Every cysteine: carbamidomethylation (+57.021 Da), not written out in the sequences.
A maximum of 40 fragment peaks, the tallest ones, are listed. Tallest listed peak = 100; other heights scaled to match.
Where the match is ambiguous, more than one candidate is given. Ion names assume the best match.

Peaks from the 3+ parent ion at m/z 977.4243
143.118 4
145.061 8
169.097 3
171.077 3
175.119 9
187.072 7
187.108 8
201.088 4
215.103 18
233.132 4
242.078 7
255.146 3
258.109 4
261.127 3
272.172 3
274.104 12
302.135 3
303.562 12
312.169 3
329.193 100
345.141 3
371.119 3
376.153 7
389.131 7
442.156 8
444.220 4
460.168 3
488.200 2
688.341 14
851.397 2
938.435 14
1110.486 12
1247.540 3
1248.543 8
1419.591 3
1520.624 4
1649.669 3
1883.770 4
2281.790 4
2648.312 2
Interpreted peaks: y1 at 175.119, y2 at 272.172, y3 at 329.193, y4 at 444.220, y6 at 688.341, y7 at 851.397, y8 at 938.435, y10 at 1110.486, y11 at 1247.540, y13 at 1419.591, y14 at 1520.624, y15 at 1649.669, y17 at 1883.770, b2 at 215.103, b3 at 302.135, b5 at 488.200, y2-17 at 255.146, y3-17 at 312.169, a2 at 187.108, int. SG at 145.061, int. GE at 187.072, int. EA at 201.088, int. IM[Oxidation]-28 at 233.132, int. GEA at 258.109, int. IM[Oxidation] at 261.127, int. SGE at 274.104, int. SGEA at 345.141, int. DIM[Oxidation] at 376.153, int. DSGE at 389.131
Candidate sequences:
1) VDSGEADIM[Oxidation]ISFETGDHGDSYPFDGPR (99%)
Modified residues: oxidation on M9 | Mass error: +5.5 ppm | Matched intensity: 83% | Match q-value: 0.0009 | Organism: Equus caballus | Measured neutral mass: 2929.251 Da | Stretches of unproven order: V1-D2, G4-E5, A6-I10, S11-F12, G15-D16, G18-D19, P22-F23

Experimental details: The sample material stems from Equus caballus. Sample conditions: material: dentin. Digestion: trypsin. MS instrument: Q Exactive HF.